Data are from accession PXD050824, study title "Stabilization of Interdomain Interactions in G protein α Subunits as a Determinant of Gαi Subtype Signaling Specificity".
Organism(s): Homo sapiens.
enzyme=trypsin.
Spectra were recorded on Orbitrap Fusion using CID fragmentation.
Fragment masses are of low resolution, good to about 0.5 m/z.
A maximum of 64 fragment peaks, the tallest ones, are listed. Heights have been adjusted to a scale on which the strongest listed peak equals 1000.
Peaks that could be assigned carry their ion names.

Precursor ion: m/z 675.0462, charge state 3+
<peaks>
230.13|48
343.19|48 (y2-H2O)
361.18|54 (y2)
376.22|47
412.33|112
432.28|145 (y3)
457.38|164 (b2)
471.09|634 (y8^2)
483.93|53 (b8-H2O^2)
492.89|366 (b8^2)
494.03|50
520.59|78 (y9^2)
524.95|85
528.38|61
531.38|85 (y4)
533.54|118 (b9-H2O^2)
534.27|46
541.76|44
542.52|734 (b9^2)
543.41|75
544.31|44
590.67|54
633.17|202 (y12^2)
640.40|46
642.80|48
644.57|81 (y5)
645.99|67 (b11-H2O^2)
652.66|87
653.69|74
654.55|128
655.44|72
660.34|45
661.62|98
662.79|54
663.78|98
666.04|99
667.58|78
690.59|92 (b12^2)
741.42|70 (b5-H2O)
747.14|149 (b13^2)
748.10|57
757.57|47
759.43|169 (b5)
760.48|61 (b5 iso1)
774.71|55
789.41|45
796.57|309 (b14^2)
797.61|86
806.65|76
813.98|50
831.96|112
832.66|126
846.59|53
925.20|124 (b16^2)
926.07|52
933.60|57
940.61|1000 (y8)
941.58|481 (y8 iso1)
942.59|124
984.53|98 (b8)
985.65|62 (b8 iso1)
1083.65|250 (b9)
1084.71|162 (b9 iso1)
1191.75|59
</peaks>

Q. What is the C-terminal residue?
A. Arginine, R.

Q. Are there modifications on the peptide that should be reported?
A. Yep: a TMT 6/10/11-plex tag on the N-terminus.

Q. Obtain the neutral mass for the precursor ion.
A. It is 2022.117 Da, since (m/z − 1.00728) × 3 gives that value.

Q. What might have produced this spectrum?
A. [TMT6plex]-NLSQSPGAVPQALVAWR 99%